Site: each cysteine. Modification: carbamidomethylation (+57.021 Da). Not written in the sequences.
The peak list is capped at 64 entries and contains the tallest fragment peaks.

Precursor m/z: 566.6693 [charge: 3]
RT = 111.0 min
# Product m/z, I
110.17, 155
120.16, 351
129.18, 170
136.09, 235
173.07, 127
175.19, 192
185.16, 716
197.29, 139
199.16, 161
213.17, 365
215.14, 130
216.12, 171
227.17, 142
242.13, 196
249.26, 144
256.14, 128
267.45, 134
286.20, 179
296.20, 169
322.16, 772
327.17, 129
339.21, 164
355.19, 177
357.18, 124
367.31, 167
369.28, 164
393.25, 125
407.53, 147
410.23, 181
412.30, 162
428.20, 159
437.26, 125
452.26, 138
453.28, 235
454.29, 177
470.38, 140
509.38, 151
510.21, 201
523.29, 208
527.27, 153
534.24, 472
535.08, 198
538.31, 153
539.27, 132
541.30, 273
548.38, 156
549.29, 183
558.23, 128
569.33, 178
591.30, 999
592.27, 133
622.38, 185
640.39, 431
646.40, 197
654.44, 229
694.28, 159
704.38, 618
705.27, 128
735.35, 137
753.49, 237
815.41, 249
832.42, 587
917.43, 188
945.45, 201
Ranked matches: {"VITALAALIQLGPDFR": "80%", "VITALAALLQLGPDFR": "20%"}
Leucine and isoleucine cannot be told apart here.
Neutral mass: 1696.986 Da
What each peak is (best match): 120.16 (F immonium); 175.19 (y1); 185.16 (a2); 213.17 (b2); 286.20 (a3); 296.20 (b3-18 or y5^2+); 322.16 (y2); 437.26 (y3); 470.38 (a5); 534.24 (y4); 535.08 (y4 iso1); 569.33 (b6); 591.30 (y5); 592.27 (y5 iso1); 622.38 (b7-18 or b13-18^2+); 640.39 (b7); 704.38 (y6); 705.27 (y6 iso1); 753.49 (b8); 815.41 (y7-17); 832.42 (y7); 945.45 (y8)

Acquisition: Sample conditions: organism: Salmonella enterica serovar Typhimurium; material: cells; medium: M9CA medium with glucose. The proteins underwent trypsin digestion. The measurements were made on Orbitrap Fusion Lumos. Fragment masses are of low resolution, good to about 0.5 m/z.